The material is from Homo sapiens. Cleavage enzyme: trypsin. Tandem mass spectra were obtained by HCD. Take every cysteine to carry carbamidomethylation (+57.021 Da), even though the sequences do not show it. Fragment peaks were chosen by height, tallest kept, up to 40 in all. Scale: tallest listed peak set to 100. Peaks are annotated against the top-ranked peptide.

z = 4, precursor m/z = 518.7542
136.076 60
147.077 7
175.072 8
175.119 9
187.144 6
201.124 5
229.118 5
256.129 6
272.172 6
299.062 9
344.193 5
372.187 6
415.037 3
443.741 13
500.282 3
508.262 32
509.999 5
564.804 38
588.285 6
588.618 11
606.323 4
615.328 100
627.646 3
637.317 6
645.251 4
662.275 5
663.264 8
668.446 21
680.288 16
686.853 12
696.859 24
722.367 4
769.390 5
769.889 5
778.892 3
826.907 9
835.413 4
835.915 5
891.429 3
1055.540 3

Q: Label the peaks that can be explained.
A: 175.119 y1+; 500.282 y4+; 443.741 y7++; 508.262 y8++; 564.804 y9++; 615.328 y10++; 696.859 y11++; 835.413 y13++; 175.072 b2+; 680.288 b6+; 606.323 y10-H2O++; 769.390 y12-H2O++; 826.907 y13-NH3++; 891.429 y14-NH3++; 256.129 b3-H2O+; 662.275 b6-H2O+; 663.264 b6-NH3+; 147.077 a2+; 201.124 int. VE-CO; 229.118 int. VE; 136.076 imm. Y; 769.889 y12-H2O++ 13C; 835.915 y13++ 13C

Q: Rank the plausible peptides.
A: SSVENYYTLETERPLDR
Conf.: 99%